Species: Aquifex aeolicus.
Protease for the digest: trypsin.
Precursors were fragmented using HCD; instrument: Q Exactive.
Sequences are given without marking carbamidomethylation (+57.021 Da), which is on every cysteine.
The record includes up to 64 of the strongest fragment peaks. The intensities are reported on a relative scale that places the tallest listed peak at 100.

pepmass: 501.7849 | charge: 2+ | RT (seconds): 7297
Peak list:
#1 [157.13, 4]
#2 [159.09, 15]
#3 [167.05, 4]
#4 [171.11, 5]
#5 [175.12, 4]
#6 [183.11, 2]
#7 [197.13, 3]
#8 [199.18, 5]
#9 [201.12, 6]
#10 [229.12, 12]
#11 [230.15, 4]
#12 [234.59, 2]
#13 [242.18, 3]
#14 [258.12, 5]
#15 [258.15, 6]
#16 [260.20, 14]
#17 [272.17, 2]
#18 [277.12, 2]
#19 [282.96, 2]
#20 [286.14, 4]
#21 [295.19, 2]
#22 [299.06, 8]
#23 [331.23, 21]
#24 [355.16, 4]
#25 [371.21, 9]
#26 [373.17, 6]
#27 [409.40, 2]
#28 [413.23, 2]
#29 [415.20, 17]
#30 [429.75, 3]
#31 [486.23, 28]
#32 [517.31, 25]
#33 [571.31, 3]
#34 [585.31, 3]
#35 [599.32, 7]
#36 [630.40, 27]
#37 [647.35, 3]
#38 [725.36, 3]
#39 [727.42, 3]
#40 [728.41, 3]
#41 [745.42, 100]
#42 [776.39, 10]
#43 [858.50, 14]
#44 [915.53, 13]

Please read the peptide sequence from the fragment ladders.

The neutral mass is 1001.555 Da for the 2+ precursor at m/z 501.7849.

y ions in order from the C-terminus, measured from water plus a proton (19.018):
y2 260.20: +241.18 = a gap (could be K + L/I, in either order)
y3 331.23: +71.03 = A
y4 517.31: +186.08 = W
y5 630.40: +113.09 = L/I
y6 745.42: +115.02 = D
y7 858.50: +113.08 = L/I
y8 915.53: +57.03 = G
Taking the last y ion from MH+ leaves 87.03 = S

The b ions, taken from the N-terminus, build up from a proton (1.007):
b? 258.15: +257.14 = a gap (could be E + K, or R + T, in either order)
b? 373.17: +115.02 = D

Result: SGLDLWA[241.18 Da], incomplete where a mass is shown. L stands for leucine or isoleucine, which have the same mass.

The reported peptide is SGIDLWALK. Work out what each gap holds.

LK weighs 241.179, for the gap of 241.18.
Peptide mass: 1001.555 Da (calculated).

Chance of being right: 99%
Peaks accounted for:
159.09: imm(W)
171.11: int. GI
201.12: int. ID-CO
229.12: int. ID
230.15: a3+
242.18: y2-H2O+
258.12: int. WA
258.15: b3+
260.20: y2+
286.14: int. GID
331.23: y3+
355.16: b4-H2O+
371.21: int. LWA
373.17: b4+
415.20: int. DLW
429.75: y7++
486.23: int. DLWA
517.31: y4+
630.40: y5+
725.36: b7-H2O+
727.42: y6-H2O+
728.41: y6-NH3+
745.42: y6+
858.50: y7+
915.53: y8+